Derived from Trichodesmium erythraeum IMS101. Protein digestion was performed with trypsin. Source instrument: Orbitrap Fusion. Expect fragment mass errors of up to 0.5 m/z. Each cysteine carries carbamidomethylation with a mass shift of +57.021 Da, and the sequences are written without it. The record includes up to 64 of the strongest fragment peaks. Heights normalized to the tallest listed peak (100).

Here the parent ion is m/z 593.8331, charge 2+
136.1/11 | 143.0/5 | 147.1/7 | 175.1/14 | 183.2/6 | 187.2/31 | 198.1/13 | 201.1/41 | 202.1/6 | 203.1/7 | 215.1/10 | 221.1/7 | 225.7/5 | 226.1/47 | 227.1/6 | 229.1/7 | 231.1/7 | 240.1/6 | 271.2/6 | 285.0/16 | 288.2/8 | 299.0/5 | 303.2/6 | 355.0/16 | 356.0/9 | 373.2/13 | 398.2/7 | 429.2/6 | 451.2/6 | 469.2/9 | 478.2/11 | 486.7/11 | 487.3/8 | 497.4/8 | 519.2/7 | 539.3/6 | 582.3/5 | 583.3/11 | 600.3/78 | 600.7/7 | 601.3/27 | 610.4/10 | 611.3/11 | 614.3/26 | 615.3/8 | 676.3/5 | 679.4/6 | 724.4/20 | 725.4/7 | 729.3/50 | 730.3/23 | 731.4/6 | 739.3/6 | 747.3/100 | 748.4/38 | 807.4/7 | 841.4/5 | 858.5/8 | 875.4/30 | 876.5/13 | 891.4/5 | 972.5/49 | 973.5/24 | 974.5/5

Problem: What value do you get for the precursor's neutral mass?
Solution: Using (m/z − 1.00728) × 2, the mass is 1185.652 Da.

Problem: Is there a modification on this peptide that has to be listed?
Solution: None.

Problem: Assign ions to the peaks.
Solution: 175.1 y(1), 187.2 a(2), 198.1 b(2)-NH3, 215.1 b(2), 271.2 y(2)-NH3, 288.2 y(2), 486.7 y(8)++, 582.3 y(5)-H2O, 583.3 y(5)-NH3, 600.3 y(5), 747.3 y(6), 748.4 y(6) iso1, 858.5 y(7)-NH3, 875.4 y(7), 876.5 y(7) iso1, 972.5 y(8), 973.5 y(8) iso1

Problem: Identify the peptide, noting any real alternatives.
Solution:
- TLPQFPNTIR | 0.99

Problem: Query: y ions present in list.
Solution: y1, y2, y5, y6, y7 and y8.